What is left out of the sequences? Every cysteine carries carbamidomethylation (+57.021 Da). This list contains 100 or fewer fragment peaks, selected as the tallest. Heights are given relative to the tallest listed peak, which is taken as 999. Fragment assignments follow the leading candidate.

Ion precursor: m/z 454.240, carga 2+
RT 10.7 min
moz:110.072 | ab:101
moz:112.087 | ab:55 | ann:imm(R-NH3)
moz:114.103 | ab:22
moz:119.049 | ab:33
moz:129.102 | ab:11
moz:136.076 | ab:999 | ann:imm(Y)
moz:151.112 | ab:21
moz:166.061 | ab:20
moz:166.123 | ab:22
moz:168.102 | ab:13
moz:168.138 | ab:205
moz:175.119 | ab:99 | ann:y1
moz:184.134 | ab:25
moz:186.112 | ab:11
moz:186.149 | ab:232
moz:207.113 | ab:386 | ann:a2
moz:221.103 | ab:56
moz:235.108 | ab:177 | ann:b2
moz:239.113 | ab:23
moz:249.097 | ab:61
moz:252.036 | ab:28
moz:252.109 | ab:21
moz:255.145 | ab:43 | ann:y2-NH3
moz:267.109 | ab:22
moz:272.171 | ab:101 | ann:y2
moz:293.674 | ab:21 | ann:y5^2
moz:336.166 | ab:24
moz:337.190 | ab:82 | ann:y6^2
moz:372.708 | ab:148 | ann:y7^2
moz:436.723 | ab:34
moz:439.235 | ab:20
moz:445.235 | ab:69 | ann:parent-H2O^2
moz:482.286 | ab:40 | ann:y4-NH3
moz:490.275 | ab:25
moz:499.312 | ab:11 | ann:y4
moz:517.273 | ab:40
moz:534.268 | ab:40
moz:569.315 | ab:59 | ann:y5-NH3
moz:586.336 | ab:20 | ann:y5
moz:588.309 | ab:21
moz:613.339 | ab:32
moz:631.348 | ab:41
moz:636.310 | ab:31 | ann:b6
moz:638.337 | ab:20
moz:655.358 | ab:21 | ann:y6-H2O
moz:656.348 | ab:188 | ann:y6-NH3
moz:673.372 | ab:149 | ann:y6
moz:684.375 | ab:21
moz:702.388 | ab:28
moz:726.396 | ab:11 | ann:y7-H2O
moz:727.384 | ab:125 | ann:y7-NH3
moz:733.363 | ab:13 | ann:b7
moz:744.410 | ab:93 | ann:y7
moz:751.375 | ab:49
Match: YASSARPR
Chance of being right: 99%
Close rivals: -
Modifications: none
Elemental formula: C38H62N14O12
Theoretical neutral mass: 906.4672 Da
Share of listed intensity explained: 69%
Backbone bonds with an ion: 6 of 7
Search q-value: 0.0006
Neutral mass: 906.465 Da

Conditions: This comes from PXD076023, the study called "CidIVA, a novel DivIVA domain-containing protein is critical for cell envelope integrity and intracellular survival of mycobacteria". Sample conditions: organism: Mycobacterium smegmatis; material: cell lysate immunoprecipitate; treatment: anti-FLAG pull-down; time: 12 h growth. Digestion enzyme: trypsin. Data were collected with HCD fragmentation on orbitrap.